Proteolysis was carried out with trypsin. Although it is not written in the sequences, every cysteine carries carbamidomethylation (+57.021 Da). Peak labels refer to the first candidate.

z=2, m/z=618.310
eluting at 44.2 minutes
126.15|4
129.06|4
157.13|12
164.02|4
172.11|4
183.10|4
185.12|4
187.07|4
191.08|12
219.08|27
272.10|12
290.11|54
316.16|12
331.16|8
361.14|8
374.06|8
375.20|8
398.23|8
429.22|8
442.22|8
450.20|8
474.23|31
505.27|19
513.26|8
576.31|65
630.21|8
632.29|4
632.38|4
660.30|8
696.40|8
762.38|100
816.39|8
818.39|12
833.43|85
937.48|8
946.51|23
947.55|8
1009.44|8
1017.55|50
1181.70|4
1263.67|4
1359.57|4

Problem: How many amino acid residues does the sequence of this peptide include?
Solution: A total of 12 residues.

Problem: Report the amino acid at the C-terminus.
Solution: The residue is arginine (R).

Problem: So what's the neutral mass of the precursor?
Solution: 1234.605 Da, found by subtracting 1.00728 from the m/z and multiplying the difference by 2.

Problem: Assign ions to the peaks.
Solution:
y7: 762.38
y8: 833.43
y6: 576.31
b3: 290.11
y10: 1017.55
b5: 474.23
b2: 219.08
y9: 946.51
y5: 505.27
b8: 818.39
a2: 191.08
internal SSGV: 331.16
b6: 660.30
y8-NH3: 816.39

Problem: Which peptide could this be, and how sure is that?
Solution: SMALAWASSGVR
Confidence in the match: confident
Not ruled out: nothing close

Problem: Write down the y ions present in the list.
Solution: y5, y6, y7, y8, y9 and y10.